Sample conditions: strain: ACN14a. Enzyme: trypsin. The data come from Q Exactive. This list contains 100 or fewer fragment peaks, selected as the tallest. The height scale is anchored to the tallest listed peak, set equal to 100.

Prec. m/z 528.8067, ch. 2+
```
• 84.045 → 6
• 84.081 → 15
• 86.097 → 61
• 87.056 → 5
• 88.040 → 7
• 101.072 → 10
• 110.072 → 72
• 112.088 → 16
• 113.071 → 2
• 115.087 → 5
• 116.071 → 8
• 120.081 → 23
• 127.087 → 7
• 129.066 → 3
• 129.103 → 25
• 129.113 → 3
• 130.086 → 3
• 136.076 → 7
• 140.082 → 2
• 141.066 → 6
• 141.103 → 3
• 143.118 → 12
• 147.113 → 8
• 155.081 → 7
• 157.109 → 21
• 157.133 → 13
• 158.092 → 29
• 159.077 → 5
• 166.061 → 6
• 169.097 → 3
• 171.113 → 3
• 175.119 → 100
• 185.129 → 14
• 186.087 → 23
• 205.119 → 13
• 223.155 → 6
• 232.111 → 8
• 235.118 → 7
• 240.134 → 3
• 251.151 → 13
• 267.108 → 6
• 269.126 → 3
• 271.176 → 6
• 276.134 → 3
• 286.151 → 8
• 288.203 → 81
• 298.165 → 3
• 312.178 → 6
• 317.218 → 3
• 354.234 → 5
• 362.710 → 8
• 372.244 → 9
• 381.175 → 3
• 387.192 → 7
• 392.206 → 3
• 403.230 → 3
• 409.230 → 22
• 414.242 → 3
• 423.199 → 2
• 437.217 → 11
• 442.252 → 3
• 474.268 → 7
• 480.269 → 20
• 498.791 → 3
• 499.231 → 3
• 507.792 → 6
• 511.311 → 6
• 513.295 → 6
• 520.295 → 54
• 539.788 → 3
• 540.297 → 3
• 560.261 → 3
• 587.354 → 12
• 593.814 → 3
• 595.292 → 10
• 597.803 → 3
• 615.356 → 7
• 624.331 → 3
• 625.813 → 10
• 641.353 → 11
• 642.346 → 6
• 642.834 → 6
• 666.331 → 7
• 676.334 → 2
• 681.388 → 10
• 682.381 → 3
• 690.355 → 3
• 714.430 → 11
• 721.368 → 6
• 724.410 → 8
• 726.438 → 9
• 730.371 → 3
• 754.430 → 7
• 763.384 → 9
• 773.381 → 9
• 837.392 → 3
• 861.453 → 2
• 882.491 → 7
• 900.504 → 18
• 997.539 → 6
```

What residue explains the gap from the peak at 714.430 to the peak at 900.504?
The spacing comes out at 186.074. That corresponds to tryptophan (W), residue mass 186.079.

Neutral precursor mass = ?
With 1.00728 as the proton mass, (m/z − 1.00728) × 2 = 1055.599 Da.

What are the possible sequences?
RWVAQIQR (99%)

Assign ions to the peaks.
y1	175.12
y5	615.36
y6	714.43
y7	900.50
b3	442.25
b4	513.30
b5	641.35
b6	754.43
b7	882.49
y1-H2O	157.11
y1-NH3	158.09
y2-NH3	286.15
b5-NH3	624.33
b5-H2O++	312.18
a1	129.11
a6	726.44
parent-NH3++	520.30
imm Q-NH3	84.05
imm L/I	86.10
imm Q	101.07
imm R-NH3	112.09

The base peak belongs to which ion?
The signal at m/z 175.119 corresponds to y1, namely the last residue (R), charge 1+.